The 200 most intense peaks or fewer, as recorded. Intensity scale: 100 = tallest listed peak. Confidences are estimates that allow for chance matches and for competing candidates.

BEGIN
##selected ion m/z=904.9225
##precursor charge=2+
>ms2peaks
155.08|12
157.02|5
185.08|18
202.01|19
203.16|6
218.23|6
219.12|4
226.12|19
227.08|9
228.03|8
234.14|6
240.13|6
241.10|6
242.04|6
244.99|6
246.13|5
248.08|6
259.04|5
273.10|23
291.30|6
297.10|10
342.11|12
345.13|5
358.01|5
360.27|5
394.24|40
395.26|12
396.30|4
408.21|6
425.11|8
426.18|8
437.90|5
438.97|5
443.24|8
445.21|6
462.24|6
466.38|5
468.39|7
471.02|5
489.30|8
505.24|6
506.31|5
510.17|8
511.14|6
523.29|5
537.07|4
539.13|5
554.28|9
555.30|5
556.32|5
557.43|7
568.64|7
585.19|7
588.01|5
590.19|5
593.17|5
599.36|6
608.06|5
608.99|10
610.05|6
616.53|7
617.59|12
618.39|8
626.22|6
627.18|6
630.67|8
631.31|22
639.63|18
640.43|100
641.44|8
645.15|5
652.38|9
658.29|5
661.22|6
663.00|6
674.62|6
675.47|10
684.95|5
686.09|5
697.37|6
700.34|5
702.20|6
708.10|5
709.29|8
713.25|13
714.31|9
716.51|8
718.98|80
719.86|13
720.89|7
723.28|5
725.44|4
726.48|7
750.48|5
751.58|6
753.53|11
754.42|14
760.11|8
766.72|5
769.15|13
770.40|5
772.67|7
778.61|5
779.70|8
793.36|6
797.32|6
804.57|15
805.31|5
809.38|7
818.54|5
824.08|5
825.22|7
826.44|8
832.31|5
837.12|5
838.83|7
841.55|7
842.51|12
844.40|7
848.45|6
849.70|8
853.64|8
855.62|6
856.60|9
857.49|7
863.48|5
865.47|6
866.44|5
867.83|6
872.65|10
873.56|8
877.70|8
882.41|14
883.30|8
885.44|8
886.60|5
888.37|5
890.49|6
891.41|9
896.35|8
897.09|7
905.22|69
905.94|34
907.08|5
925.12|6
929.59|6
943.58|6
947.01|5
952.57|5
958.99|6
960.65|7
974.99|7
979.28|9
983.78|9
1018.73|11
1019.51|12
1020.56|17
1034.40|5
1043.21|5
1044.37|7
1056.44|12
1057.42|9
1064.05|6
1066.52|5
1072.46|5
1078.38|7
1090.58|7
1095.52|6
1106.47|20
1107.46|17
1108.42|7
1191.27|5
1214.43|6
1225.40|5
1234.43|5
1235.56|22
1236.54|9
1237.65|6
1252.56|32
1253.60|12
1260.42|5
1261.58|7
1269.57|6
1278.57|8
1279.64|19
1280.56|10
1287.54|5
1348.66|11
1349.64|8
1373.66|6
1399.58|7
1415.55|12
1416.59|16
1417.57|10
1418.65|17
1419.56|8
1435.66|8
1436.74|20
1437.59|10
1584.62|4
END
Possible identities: {"SNASTLESHETEEPAAK(+8)": 0.99}
Mods: a heavy SILAC label on K17; Chemical formula: C67[13C]6H117N19[15N]2O32; Monoisotopic mass: 1807.8315 Da; Precursor error: -0.6 ppm; Protein's organism: Homo sapiens; Order taken from the database: S1-N2, S4-T5
Peaks accounted for: y1 +K(+8) (155.08), y2 +A (226.12), y3 +A (297.10), y4 +P (394.24), y5 +E (523.29), y6 +E (652.38), y8 +ET (882.41), y9 +H (1019.51), y10 +S (1106.47), y11 +E (1235.56), y12 +L (1348.66), y14++ +ST (769.15), y15++ +A (804.57), b2 +SN (202.01), b3 +A (273.10), b10 (1056.44), b13 +TEE (1415.55), y5-H2O (505.24), b2-NH3 (185.08), b4-H2O (342.11), b5-H2O (443.24), b6-H2O (556.32), b12-NH3 (1269.57), y4 isotope (395.26), y8 isotope (883.30), b10 isotope (1057.42), y10 isotope (1107.46), y11 isotope (1236.54), y12 isotope (1349.64)

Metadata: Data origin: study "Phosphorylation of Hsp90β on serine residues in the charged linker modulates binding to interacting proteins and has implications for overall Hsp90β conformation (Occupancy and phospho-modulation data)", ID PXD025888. The sample analysed here came from Homo sapiens. Data were collected on Orbitrap Fusion. The fragment scans are low resolution (about ±0.5 m/z).